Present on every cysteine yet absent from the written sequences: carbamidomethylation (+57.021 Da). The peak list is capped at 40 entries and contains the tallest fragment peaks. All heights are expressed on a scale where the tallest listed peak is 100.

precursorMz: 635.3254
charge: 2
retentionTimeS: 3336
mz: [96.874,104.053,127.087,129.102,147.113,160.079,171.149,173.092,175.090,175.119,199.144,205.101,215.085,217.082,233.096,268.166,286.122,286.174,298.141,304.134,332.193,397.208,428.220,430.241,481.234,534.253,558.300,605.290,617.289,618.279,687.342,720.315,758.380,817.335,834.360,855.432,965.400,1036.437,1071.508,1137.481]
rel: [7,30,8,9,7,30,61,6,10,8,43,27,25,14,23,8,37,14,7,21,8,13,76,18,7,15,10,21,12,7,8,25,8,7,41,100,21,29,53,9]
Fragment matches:
175.119	y1 +R
430.241	y4 +PAS
558.300	y5 +Q
687.342	y6 +E
758.380	y7 +A
855.432	y8 +P
428.220	y8 2+
1071.508	y10 +SE
199.144	b2 +VV
286.174	b3 +S
268.166	b3-H2O
397.208	b4-H2O
171.149	a2
217.082	internal SE
298.141	internal EPA
Plausible peptides: {"VVSEPAEQPASR": 0.99}
Mods: none
Molecular formula: C53H88N16O20
Theoretical neutral mass: 1268.6361 Da
Bond coverage: 8 of 11
Measured neutral mass: 1268.636 Da
Residues whose order the peaks leave open: P9-S11

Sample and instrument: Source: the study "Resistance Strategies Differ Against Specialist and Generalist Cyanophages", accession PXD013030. Sample conditions: organism: Synechococcus; treatment: cyanophage infection. The peptides result from digestion with trypsin. Fragment spectra were generated by HCD and measured on Q Exactive.